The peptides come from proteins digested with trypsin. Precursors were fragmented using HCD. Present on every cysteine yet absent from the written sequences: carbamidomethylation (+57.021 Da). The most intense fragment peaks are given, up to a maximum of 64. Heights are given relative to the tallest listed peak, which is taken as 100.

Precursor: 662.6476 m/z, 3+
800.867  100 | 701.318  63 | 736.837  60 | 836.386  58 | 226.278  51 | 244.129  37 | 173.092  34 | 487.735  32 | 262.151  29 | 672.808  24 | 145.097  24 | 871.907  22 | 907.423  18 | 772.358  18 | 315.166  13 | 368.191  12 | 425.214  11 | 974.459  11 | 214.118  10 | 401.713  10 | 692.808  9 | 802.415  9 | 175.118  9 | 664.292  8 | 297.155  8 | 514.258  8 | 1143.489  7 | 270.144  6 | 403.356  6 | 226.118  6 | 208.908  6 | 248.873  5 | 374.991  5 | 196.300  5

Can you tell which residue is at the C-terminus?
It is arginine (R).

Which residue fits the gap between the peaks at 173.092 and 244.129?
A difference of 71.037 is observed; it matches alanine (A), residue mass 71.037.

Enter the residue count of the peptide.
The peptide has 22 residues.

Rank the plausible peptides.
TAAAAGAAGPSADGDASRPESR
Confidence: 99%

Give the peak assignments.
145.097 [a2] | 173.092 [b2] | 175.118 [y1] | 214.118 [internal-AAA] | 226.118 [b3-H2O] | 244.129 [b3] | 262.151 [y2] | 297.155 [b4-H2O] | 315.166 [b4] | 368.191 [b5-H2O] | 401.713 [y7++] | 425.214 [b6-H2O] | 487.735 [y9++] | 514.258 [b7] | 664.292 [y13-NH3++] | 672.808 [y13++] | 692.808 [y14-NH3++] | 701.318 [y14++] | 736.837 [y15++] | 772.358 [y16++] | 800.867 [y17++] | 802.415 [y7] | 836.386 [y18++] | 871.907 [y19++] | 907.423 [y20++] | 974.459 [y9] | 1143.489 [y11-NH3]

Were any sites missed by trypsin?
It has none.

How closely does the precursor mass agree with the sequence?
A theoretical m/z of 662.6472 puts the error at +0.6 ppm.

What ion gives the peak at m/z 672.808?
The signal at m/z 672.808 corresponds to y13++, namely the last 13 residues (PSADGDASRPESR), charge 2+.